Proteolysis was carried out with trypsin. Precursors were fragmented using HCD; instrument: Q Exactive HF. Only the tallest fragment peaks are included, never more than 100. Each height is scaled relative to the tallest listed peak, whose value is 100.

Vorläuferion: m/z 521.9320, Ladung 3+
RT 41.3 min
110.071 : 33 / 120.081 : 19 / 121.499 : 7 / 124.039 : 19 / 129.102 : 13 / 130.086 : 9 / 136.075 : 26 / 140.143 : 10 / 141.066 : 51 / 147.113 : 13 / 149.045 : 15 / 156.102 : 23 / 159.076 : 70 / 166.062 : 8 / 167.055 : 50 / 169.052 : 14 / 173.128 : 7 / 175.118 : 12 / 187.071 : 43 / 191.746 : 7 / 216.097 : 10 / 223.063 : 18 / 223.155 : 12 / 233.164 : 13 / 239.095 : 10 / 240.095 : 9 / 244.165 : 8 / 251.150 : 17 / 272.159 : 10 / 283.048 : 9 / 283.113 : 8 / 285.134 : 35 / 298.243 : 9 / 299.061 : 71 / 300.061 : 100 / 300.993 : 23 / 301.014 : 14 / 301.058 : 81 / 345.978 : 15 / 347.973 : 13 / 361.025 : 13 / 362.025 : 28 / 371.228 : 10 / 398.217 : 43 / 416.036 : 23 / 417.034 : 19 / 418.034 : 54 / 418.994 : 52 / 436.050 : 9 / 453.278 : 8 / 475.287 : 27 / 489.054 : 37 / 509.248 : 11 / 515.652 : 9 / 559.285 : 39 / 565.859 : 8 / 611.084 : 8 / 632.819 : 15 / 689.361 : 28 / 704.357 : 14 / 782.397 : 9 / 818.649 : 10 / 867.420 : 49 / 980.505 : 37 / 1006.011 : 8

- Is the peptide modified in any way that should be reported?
  The answer is no.

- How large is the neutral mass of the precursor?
  The value is 1562.774 Da, the product of (m/z − 1.00728) and 3.

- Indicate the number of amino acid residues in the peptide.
  It contains 13 residues.

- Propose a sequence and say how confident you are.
  GEIFHLYNDSQLK - confident

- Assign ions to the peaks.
  147.11 is y1, 475.29 is y4, 704.36 is y6, 867.42 is y7, 980.51 is y8, 559.29 is y9++, 632.82 is y10++, 689.36 is y11++, 187.07 is b2, 129.10 is y1-H2O, 130.09 is y1-NH3, 371.23 is y3-NH3, 159.08 is a2, 272.16 is a3, 782.40 is precursor++, 398.22 is internal-IFH, 110.07 is immonium H, 120.08 is immonium F, 136.08 is immonium Y

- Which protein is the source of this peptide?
  Allergen Cr-PI-like (LOC113214392, A0A6J1TCU3, Frankliniella occidentalis), residues 98 to 110; number of other genes with the same peptide: 1.

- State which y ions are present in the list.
  y1, y4, y6, y7, y8, y9, y10 and y11.

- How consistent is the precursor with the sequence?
  We calculate m/z 521.9316, so the error is +0.8 ppm.